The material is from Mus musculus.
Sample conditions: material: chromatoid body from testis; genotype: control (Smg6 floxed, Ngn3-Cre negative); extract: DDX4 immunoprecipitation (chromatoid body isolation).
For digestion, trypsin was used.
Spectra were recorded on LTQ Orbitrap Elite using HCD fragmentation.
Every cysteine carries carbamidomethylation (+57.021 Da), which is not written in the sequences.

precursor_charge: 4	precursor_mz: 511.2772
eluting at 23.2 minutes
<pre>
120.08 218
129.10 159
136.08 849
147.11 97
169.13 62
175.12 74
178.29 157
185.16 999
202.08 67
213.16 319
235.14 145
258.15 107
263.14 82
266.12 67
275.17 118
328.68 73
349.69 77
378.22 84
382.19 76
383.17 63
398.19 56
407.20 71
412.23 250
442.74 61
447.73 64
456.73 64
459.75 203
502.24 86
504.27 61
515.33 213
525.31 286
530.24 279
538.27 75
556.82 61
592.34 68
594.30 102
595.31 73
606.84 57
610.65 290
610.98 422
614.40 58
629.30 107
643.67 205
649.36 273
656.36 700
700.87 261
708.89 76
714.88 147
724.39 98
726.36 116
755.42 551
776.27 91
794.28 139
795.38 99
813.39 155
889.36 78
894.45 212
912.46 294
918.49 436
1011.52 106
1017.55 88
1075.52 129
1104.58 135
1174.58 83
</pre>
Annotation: 147.11: y1+ +K | 275.17: y2+ +Q | 412.23: y3+ +H | 525.31: y4+ +L | 656.36: y5+ +M | 328.68: y5++ | 755.42: y6+ +V | 378.22: y6++ | 918.49: y7+ +Y | 459.75: y7++ | 1017.55: y8+ +V | 1104.58: y9+ +S | 724.39: y12++ +FPV | 610.65: y16+++ | 643.67: y17+++ +V | 213.16: b2+ +IV | 595.31: b6+ | 129.10: y1-H2O+ | 258.15: y2-NH3+ | 504.27: b10-H2O++ | 185.16: a2+ | 235.14: int. VY-CO | 263.14: int. VY | 266.12: int. HQ | 382.19: int. MLH | 383.17: int. GSTH | 120.08: F immonium | 136.08: Y immonium | 610.98: y16+++ 13C
Sequence: IVGSTHFPVSVYVMLHQK (99%)
Theoretical neutral mass: 2041.0819 Da
Matched intensity: 64%
Backbone bonds with an ion: 12 of 17
From protein: Zona pellucida-binding protein 1 (Zpbp, Q62522)
Order not shown by the fragments: G3-H6, F7-V9